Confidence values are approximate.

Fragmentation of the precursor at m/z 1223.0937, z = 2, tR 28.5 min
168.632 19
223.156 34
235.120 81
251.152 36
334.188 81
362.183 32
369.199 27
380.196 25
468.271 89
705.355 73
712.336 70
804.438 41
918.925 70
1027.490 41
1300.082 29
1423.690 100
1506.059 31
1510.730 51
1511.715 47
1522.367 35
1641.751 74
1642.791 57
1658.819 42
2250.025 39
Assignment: VPHLEEVMSPVTTPTDEDVGHR
Reliability: fairly high
Alternative assignments: -
PTMs: none | Elemental formula: C104H165N29O37S | Mass error: +3.5 ppm | Share of listed intensity explained: 66% | Bonds covered: 8 of 21 | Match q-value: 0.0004 | Protein: Protein Aster-B (Gramd1b, Q80TI0) | Residues: 573-594 | Taxon: Mus musculus | Precursor neutral mass: 2444.173 Da | Order taken from the database: V1-H3, L4-E6, P10-D16, E17-D18, G20-R22
Ion assignments:
223.156	internal-HL-CO
235.120	internal-PH
251.152	internal-HL
334.188	b3
362.183	internal-HLE-H2O
369.199	y3
380.196	internal-HLE
468.271	y4
705.355	b6
712.336	y6
804.438	b7
1423.690	y13
1510.730	y14
1641.751	y15

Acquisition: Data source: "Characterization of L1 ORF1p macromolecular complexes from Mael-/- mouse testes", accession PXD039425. Source organism: Mus musculus. Sample conditions: strain: C57BL/6; material: testis extract; genotype: Mael knockout; time: 3 months of age; treatment: anti-ORF1p immunoprecipitation; rnase treatment: none. Proteolytic enzyme: trypsin. The instrument in this experiment was Q Exactive; ions were fragmented by HCD.